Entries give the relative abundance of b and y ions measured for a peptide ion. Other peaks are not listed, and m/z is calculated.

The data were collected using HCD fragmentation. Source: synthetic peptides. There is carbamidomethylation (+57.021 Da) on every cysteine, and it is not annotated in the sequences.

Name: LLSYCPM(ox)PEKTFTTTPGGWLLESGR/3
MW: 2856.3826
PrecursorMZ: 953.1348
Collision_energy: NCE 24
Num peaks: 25
227.175 11 b2
314.207 5 b3
319.172 3 y3
448.215 6 y4
536.283 52 y10++
561.299 7 y5
586.807 8 y11++
637.301 4 b5
674.383 7 y6
860.462 4 y7
881.390 6 b7
893.923 5 b15++
917.484 6 y8
974.505 11 y9
989.007 11 y18++
1071.558 100 y10
1111.052 23 y20++
1172.606 11 y11
1191.067 8 y21++
1272.599 4 y22++
1273.654 13 y12
1316.115 14 y23++
1374.701 13 y13
1483.696 3 b12
1521.770 3 y14

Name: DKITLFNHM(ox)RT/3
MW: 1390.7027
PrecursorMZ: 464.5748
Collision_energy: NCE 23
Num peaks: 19
120.066 3 y1
244.129 20 b2
276.167 1 y2
280.634 5 y4++
337.656 4 y5++
357.213 10 b3
411.190 5 y6++
423.202 5 y3
458.261 5 b4
467.732 8 y7++
485.261 2 b8++
518.256 55 y8++
560.261 5 y4
571.345 4 b5
574.798 100 y9++
638.845 1 y10++
674.304 4 y5
718.413 1 b6
821.372 2 y6

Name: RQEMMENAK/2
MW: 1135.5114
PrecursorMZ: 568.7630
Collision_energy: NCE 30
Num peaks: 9
147.113 85 y1
218.150 66 y2
332.193 35 y3
414.210 15 b3
545.250 16 b4
676.291 31 b5
805.333 100 b6
919.376 98 b7
990.413 75 b8